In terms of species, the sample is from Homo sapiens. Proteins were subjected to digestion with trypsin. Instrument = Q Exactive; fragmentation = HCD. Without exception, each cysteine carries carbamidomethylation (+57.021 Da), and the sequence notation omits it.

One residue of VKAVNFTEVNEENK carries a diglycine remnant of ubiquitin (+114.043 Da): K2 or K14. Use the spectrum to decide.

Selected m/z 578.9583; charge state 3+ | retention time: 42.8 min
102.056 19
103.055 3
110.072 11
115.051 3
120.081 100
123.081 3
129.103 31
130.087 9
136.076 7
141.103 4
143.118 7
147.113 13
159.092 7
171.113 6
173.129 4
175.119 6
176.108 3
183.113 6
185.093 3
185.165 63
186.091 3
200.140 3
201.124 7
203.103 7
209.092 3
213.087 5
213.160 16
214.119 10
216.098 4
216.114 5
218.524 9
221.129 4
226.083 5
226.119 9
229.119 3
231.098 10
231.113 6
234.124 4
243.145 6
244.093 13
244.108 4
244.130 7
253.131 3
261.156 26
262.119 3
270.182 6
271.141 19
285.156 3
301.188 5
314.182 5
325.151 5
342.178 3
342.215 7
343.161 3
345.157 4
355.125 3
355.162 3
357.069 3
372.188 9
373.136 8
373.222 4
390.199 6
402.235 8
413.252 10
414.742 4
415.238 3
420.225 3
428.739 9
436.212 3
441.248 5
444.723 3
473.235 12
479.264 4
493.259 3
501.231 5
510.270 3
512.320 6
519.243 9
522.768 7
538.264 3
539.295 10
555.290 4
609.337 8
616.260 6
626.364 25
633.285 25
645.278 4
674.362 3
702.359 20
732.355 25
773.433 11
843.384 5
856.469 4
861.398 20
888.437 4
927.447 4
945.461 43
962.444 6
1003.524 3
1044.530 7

Putting the modification on K2 matches b5 at 626.364, y6 at 732.355 and y7 at 861.398; putting it on K14 does not. The position is K2, as in VK[GG]AVNFTEVNEENK.

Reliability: high, 99%
Annotation:
ion	m/z
y1	147.113
y2	261.156
y3	390.199
y4	519.243
y5	633.285
y6	732.355
y7	861.398
y8	962.444
b2	342.215
b3	413.252
b4	512.320
b5	626.364
b6	773.433
b8	1003.524
y1-H2O	129.103
y1-NH3	130.087
y2-H2O	243.145
y2-NH3	244.130
y3-H2O	372.188
y4-H2O	501.231
y5-NH3	616.260
y7-H2O	843.384
b5-NH3	609.337
b7-H2O	856.469
b7-H2O 2+	428.739
b8-H2O 2+	493.259
int. AVN	285.156
int. EVN-H2O	325.151
int. EVN	343.161
int. NEE-H2O	355.125
int. NEE	373.136
imm E	102.056
imm F	120.081
Probably mixed in: IVGWYHTGPK/2 at m/z 579.31, with b2 213.160, b3 270.182, y3 301.188, y4 402.235, y5 539.295, y6 702.359, y7 888.437, y8 945.461, y9 1044.530